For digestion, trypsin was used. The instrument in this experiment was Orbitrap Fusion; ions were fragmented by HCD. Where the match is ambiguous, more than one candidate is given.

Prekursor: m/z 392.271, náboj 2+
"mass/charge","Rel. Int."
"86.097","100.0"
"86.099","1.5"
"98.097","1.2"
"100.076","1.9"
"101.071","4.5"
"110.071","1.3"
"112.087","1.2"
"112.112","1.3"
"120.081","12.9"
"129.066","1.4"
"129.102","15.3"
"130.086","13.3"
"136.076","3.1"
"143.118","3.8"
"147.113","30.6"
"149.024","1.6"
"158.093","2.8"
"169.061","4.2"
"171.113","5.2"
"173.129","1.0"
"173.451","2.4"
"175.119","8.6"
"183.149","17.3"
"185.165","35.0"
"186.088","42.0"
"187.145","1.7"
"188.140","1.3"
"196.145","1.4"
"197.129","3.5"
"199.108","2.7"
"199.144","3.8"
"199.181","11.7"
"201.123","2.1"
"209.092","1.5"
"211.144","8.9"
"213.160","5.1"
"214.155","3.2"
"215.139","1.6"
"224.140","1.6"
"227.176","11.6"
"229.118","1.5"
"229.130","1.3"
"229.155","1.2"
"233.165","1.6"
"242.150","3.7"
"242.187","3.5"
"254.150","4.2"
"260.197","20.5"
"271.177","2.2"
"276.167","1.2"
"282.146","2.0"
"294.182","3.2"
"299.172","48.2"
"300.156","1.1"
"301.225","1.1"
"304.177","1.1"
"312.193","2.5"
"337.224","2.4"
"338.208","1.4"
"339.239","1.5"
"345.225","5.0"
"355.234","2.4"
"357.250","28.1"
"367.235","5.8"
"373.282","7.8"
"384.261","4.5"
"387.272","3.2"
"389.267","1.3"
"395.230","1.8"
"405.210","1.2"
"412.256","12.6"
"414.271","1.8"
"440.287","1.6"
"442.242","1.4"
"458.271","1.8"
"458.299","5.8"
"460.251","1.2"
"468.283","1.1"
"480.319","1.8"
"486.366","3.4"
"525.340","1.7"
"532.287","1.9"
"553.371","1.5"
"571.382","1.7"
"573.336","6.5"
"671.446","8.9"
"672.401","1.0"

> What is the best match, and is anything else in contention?
1. VIITPLK: high, 99%

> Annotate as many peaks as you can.
86.10 imm. L/I
129.10 y1-H2O
130.09 y1-NH3
147.11 y1
183.15 internal PL-CO
185.17 a2
187.15 internal IT-CO
197.13 internal IT-H2O
199.11 internal TP
199.18 internal II-CO
211.14 internal PL
213.16 b2
215.14 internal IT
227.18 internal II
242.19 y2-H2O
260.20 y2
294.18 internal ITP-H2O
312.19 internal ITP
339.24 y3-H2O
357.25 y3
440.29 y4-H2O
458.30 y4
553.37 y5-H2O
571.38 y5
Probably co-isolated: IGQILIK, charge 2, m/z 392.77; its peaks: b2 171.11, b3 299.17, y3 373.28, b4 412.26, y4 486.37, b5 525.34, y6 671.45